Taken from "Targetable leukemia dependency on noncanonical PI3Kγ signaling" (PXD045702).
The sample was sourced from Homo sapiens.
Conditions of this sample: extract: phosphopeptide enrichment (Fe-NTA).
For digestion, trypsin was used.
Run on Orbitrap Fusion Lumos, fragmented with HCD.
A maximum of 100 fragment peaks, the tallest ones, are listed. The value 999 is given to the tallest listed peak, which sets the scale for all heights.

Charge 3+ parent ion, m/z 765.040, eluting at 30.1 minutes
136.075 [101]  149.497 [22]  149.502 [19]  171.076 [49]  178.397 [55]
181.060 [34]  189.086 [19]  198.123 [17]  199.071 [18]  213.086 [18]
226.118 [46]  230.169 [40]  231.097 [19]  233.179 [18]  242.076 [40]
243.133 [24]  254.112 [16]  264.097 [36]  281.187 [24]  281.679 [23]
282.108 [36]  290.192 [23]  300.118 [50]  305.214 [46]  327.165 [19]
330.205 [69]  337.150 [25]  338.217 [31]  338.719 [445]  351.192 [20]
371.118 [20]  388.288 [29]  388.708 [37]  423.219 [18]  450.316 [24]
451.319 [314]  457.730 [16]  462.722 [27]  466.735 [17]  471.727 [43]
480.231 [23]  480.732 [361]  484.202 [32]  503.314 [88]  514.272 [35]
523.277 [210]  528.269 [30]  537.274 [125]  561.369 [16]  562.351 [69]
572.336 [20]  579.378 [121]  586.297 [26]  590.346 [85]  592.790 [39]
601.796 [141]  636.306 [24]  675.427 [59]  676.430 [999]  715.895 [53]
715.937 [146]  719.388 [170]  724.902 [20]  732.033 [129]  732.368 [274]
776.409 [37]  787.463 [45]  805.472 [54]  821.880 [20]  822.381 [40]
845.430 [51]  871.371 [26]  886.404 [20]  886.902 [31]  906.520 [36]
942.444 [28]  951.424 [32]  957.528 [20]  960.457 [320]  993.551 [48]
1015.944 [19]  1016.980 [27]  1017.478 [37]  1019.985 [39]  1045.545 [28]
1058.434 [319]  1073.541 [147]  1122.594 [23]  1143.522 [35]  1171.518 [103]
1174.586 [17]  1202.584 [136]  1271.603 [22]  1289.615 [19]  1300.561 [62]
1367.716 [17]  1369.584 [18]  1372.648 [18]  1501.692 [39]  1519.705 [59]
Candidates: {"(tmtpro)-PTSEGS(ph)DIESTEPQK(tmtpro)": "high, 99%"}
Molecular formula: C81[13C]14H156N19[15N]4O39P | Calculated mass: 2292.1019 Da | Cleavages seen: 12 of 14 | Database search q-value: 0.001 | From protein: La-related protein 7 (LARP7, Q4G0J3) | Residues: 256-270 | Taxon: Homo sapiens | Observed mass: 2292.098 Da
Assigned peaks: 171.076: TS-H2O internal; 189.086: TS internal; 198.123: PQ-CO internal; 213.086: TE-H2O internal; 226.118: PQ internal; 231.097: TE internal; 243.133: IE internal; 281.679: y2-NH3²⁺; 290.192: y2²⁺; 305.214: cleaved tag; 330.205: y3-NH3²⁺; 338.719: y3²⁺; 451.319: y1; 503.314: b2; 561.369: y2-H2O; 562.351: a3; 572.336: b3-H2O; 579.378: y2; 590.346: b3; 676.430: y3; 719.388: b4; 776.409: b5; 787.463: y4-H2O; 805.472: y4; 845.430: b6-H3PO4; 886.902: y13-H2O²⁺; 906.520: y5; 960.457: b7-H3PO4; 993.551: y6; 1058.434: b7; 1073.541: b8-H3PO4; 1122.594: y7; 1143.522: a8; 1171.518: b8; 1202.584: b9-H3PO4; 1289.615: b10-H3PO4; 1300.561: b9; 1369.584: b10-H2O; 1519.705: b12-H3PO4